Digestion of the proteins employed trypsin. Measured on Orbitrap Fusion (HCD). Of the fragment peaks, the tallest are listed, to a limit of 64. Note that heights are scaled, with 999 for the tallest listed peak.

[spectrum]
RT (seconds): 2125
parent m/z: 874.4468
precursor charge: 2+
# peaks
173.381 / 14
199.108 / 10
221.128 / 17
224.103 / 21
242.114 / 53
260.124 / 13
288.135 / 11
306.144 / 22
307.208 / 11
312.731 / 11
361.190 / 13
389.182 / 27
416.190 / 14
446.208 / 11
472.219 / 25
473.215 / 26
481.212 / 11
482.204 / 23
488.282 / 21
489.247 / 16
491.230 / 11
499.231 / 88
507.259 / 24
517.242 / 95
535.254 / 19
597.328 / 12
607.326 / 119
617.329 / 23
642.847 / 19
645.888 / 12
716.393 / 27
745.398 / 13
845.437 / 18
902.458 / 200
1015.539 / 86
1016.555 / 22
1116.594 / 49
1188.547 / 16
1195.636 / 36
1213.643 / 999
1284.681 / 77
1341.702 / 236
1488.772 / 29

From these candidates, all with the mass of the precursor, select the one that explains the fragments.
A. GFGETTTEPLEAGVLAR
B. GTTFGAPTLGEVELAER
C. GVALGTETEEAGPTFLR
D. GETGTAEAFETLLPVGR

B
Matched b and y ions: 0 for A, 15 for B, 0 for C and 0 for D.

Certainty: confident, 99%
Annotation:
488.282: y(4)
617.329: y(5)
716.393: y(6)
845.437: y(7)
902.458: y(8)
1015.539: y(9)
1116.594: y(10)
1213.643: y(11)
607.326: y(11)(2+)
1284.681: y(12)
642.847: y(12)(2+)
1341.702: y(13)
1488.772: y(14)
260.124: b(3)
535.254: b(6)
1195.636: y(11)-H2O
242.114: b(3)-H2O
389.182: b(4)-H2O
446.208: b(5)-H2O
517.242: b(6)-H2O
507.259: a(6)
199.108: int PT
288.135: int TFG-H2O
306.144: int TFG
597.328: int PTLGEV